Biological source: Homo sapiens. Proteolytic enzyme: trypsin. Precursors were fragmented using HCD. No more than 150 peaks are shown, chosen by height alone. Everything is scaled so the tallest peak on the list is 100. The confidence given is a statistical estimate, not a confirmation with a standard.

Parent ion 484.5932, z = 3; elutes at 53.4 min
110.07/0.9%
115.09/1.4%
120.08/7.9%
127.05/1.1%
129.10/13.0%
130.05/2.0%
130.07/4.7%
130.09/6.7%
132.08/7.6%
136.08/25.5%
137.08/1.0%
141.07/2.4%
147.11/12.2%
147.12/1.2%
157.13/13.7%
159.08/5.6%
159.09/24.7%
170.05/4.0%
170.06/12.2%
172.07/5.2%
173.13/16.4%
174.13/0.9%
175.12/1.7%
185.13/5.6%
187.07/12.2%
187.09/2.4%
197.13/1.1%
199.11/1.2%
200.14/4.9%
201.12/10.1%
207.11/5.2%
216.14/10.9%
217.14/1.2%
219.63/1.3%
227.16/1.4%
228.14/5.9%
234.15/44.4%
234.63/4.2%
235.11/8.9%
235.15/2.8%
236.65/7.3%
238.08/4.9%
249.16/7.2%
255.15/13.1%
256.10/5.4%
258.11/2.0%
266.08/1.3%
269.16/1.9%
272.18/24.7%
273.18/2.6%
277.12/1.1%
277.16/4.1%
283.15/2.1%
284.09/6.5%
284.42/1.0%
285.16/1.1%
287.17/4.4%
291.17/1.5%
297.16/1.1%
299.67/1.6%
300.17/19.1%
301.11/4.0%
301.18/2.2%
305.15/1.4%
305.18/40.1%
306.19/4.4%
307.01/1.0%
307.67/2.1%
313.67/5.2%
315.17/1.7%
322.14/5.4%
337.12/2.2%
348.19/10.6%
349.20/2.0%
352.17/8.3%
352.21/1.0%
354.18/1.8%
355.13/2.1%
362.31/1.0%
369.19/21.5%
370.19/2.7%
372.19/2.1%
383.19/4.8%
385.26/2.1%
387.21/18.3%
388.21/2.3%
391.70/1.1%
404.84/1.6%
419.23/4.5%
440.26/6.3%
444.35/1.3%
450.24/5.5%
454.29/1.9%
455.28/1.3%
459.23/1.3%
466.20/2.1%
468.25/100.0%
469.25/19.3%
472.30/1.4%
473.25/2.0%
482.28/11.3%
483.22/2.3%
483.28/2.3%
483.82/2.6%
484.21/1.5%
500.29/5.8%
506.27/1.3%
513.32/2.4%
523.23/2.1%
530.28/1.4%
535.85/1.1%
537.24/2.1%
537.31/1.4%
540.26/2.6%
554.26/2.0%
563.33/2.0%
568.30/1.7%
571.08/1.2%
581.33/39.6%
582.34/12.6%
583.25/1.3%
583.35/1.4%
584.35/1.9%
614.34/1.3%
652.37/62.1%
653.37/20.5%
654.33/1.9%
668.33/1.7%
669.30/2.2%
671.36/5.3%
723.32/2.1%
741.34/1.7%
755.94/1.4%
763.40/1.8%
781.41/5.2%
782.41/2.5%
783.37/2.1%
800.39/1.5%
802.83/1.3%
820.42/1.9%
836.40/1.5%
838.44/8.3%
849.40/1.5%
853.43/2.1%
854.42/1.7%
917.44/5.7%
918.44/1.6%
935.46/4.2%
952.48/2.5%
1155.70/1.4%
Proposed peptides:
#1 WLSINGEAIYASK | 99%
Mods: none
Monoisotopic mass: 1450.7456 Da
Precursor mass error: +8.4 ppm
Cleavages seen: 11 of 12
Protein match: Tissue alpha-L-fucosidase (FUCA1, P04066)
Taxon: Homo sapiens
Fragment annotation: 147.11 y1 +K | 234.15 y2 +S | 305.18 y3 +A | 468.25 y4 +Y | 234.63 y4 2+ | 581.33 y5 +I | 291.17 y5 2+ | 652.37 y6 +A | 781.41 y7 +E | 838.44 y8 +G | 952.48 y9 +N | 300.17 b2 +WL | 387.21 b3 +S | 500.29 b4 +I | 614.34 b5 +N | 671.36 b6 +G | 800.39 b7 +E | 129.10 y1-H2O | 130.09 y1-NH3 | 216.14 y2-H2O | 287.17 y3-H2O | 450.24 y4-H2O | 563.33 y5-H2O | 763.40 y7-H2O | 820.42 y8-H2O | 935.46 y9-NH3 | 369.19 b3-H2O | 482.28 b4-H2O | 654.33 b6-NH3 | 783.37 b7-NH3 | 853.43 b8-H2O | 854.42 b8-NH3 | 272.18 a2 | 472.30 a4 | 141.07 AS-H2O internal | 157.13 AI-CO internal | 159.08 AS internal | 172.07 NG internal | 173.13 LS-CO internal | 185.13 AI internal | 187.07 GE internal | 201.12 LS internal | 207.11 YA-CO internal | 228.14 IN internal | 235.11 YA internal | 249.16 IY-CO internal | 258.11 GEA internal | 277.16 IY internal | 285.16 ING internal | 297.16 SIN-H2O internal | 301.11 NGE internal | 315.17 SIN internal | 322.14 YAS internal | 348.19 AIY internal | 372.19 SING internal | 419.23 AIYA internal | 136.08 imm Y | 159.09 imm W | 137.08 imm Y isotope | 174.13 LS-CO internal isotope | 217.14 y2-H2O isotope | 235.15 y2 isotope | 273.18 a2 isotope | 301.18 b2 isotope | 306.19 y3 isotope | 349.20 AIY internal isotope | 388.21 b3 isotope | 469.25 y4 isotope | 483.28 b4-H2O isotope | 582.34 y5 isotope | 583.35 y5 2nd isotope | 653.37 y6 isotope